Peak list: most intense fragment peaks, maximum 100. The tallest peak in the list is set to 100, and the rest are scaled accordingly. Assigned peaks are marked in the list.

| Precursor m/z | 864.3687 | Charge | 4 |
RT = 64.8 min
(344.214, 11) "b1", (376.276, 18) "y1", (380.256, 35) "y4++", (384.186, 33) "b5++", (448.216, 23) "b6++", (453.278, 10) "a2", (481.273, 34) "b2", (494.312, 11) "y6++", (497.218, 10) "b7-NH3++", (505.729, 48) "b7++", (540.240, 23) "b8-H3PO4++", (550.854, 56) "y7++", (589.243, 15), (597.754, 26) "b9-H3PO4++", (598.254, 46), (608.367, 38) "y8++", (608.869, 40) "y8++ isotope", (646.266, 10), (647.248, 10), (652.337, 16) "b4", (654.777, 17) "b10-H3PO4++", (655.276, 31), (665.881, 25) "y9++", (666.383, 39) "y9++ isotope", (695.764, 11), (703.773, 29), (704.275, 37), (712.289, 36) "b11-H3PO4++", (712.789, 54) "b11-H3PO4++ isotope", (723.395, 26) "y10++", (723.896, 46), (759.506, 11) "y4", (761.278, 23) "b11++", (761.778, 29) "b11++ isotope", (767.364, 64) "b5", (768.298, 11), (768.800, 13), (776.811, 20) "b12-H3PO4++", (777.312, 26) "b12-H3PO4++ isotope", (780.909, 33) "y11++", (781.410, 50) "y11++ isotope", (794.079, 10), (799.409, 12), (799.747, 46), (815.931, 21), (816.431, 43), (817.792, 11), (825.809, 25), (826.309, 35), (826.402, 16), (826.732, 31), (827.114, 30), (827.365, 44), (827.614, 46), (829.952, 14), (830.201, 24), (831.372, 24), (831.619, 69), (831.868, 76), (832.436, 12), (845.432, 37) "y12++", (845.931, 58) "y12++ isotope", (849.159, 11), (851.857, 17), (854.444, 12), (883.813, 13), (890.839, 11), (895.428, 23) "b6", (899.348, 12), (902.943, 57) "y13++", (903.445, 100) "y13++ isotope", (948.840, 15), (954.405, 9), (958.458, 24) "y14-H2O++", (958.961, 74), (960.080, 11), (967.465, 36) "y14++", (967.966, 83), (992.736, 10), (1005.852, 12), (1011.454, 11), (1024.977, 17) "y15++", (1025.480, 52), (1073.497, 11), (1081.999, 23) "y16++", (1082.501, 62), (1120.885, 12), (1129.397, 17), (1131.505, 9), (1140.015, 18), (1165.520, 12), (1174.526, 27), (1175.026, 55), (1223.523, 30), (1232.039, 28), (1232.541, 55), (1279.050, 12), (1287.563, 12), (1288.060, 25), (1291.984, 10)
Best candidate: (tmt)-NHGNDQDS(ph)DNDEDEDDDDIIDRNIK(tmt)
Assignment confidence: 0.99
Modifications: a TMT 6/10/11-plex tag on the N-terminus, phosphorylation on S8 and a TMT 6/10/11-plex tag on K25 | Bond coverage: 19 of 24 | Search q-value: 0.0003 | Source protein: phosphatidate phosphatase (PF3D7_0303200, O77317) | Residues: 202-226 | Protein's organism: Plasmodium falciparum | Observed mass: 3453.446 Da | Order taken from the database: G3-N4, S8-D9, I20-D21, R22-I24

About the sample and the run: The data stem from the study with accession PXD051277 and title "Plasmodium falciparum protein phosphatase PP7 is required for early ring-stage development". The sample under study is from Plasmodium falciparum 3D7. Enzymatic digestion was performed using trypsin. Spectra from Orbitrap Eclipse, fragmentation method CID.